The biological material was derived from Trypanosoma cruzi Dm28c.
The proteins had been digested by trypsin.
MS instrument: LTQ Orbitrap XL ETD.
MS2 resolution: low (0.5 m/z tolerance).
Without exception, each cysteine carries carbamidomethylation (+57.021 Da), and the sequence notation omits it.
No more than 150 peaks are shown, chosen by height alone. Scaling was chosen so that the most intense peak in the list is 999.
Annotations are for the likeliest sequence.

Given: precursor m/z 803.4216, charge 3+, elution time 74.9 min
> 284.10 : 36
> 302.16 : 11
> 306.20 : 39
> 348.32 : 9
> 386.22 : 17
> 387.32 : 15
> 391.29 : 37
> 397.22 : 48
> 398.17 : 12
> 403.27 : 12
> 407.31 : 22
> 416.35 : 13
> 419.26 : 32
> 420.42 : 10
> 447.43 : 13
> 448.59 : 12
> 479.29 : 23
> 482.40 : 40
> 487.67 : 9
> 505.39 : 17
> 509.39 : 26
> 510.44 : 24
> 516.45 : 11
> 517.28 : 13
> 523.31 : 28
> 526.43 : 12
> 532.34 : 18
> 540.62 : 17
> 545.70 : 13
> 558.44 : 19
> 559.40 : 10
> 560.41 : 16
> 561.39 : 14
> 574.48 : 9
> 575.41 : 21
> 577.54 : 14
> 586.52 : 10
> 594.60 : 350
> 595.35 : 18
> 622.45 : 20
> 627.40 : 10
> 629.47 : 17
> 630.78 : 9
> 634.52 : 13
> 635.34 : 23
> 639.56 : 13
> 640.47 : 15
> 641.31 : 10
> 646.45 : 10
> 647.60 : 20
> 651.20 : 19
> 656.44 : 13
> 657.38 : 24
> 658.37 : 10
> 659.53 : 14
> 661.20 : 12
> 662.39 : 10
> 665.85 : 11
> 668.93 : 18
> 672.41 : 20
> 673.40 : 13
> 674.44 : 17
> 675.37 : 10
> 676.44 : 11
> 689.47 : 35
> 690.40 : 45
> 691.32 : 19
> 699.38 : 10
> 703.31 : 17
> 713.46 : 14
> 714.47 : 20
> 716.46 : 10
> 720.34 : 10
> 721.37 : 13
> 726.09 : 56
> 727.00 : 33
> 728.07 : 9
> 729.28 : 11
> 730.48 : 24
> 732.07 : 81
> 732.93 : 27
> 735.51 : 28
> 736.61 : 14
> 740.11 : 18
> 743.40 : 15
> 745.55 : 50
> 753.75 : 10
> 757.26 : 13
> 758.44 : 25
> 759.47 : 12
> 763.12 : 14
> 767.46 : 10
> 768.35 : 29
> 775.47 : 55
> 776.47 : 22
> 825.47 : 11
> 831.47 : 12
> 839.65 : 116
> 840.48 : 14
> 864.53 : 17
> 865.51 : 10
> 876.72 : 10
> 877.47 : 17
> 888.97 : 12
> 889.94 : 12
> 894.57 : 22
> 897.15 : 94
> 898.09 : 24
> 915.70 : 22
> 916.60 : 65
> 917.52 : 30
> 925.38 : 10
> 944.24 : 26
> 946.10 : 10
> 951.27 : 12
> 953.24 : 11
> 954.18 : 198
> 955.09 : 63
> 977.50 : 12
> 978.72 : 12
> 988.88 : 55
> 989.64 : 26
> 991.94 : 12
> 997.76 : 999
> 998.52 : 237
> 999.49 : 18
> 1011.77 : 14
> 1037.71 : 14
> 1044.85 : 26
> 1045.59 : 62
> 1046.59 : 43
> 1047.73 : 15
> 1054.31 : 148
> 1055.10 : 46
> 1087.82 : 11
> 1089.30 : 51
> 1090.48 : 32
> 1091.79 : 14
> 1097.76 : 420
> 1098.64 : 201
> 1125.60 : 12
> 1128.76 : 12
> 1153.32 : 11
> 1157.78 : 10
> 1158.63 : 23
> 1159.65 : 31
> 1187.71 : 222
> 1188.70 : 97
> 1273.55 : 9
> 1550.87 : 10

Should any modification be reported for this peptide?
Negative.

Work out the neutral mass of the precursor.
Take the m/z, subtract 1.00728, multiply what remains by 3, and you get 2407.243 Da.

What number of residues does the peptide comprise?
It contains 23 residues.

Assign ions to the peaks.
523.31  y5
735.51  y7 +IV
775.47  y14 2+
839.65  y16 2+ +GA
897.15  y17 2+ +D
954.18  y18 2+ +N
997.76  y19 2+ +S
1054.31  y20 2+ +I
1097.76  y21 2+ +S
732.07  y21 3+
1187.71  y11-NH3
284.10  b3-H2O
397.22  b4-H2O
398.17  b4-H2O isotope
736.61  y7 isotope
1188.70  y11-NH3 isotope

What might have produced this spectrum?
DVSISNDGATIMNLLEIVHPAAK - confident